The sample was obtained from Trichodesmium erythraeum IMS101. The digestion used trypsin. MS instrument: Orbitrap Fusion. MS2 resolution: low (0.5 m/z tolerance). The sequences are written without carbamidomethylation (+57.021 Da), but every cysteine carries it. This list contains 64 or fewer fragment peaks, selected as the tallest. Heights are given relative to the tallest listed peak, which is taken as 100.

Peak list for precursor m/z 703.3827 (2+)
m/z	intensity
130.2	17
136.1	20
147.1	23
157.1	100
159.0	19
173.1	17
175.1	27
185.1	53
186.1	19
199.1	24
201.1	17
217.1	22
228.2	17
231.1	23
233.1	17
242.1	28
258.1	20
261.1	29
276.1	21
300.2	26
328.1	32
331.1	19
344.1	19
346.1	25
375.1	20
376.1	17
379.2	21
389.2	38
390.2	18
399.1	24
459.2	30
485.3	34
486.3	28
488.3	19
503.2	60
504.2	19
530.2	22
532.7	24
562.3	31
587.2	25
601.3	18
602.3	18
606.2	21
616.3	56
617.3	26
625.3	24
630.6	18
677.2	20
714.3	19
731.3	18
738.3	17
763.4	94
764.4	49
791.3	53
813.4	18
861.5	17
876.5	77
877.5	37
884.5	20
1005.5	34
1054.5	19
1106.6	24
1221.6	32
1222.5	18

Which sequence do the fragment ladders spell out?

The precursor m/z of 703.3827 at charge 2+ translates to a neutral mass of 1404.751 Da.

y ions, from the C-terminus, starting at water plus a proton (19.018):
y1 147.1: +128.1 = K/Q
y2 276.1: +129.0 = E
y3 375.1: +99.0 = V
y4 503.2: +128.1 = K/Q
y5 616.3: +113.1 = L/I
y6 763.4: +147.1 = F
y7 876.5: +113.1 = L/I
y8 1005.5: +129.0 = E
y9 1106.6: +101.1 = T
y10 1221.6: +115.0 = D
Interval from the last y ion to the full peptide (MH+): 184.2 = a gap, perhaps A + L/I, or P + S

b series (read from the N-terminus; start 1.007, a proton):
b2 185.1: +184.1 = a gap, perhaps A + L/I, or P + S
b3 300.2: +115.1 = D
b5 530.2: +230.0 = a gap, perhaps D + D, or E + T, or M + V

Putting the steps together: [184.1 Da]DTELFL(K/Q)VE(K/Q). This is not a full sequence. I and L are not distinguished.

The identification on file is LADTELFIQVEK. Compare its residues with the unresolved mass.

The gap of 184.1 is LA, calculated 184.121.
Its calculated mass is 1404.750 Da, and the precursor gives 1404.751.

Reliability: very high
Labelled peaks:
147.1  y1+
276.1  y2+
375.1  y3+
503.2  y4+
616.3  y5+
763.4  y6+
876.5  y7+
1005.5  y8+
1106.6  y9+
1221.6  y10+
185.1  b2+
300.2  b3+
530.2  b5+
258.1  y2-H2O+
485.3  y4-H2O+
625.3  b6-H2O+
157.1  a2+
504.2  y4+ 13C
617.3  y5+ 13C
764.4  y6+ 13C
877.5  y7+ 13C
1222.5  y10+ 13C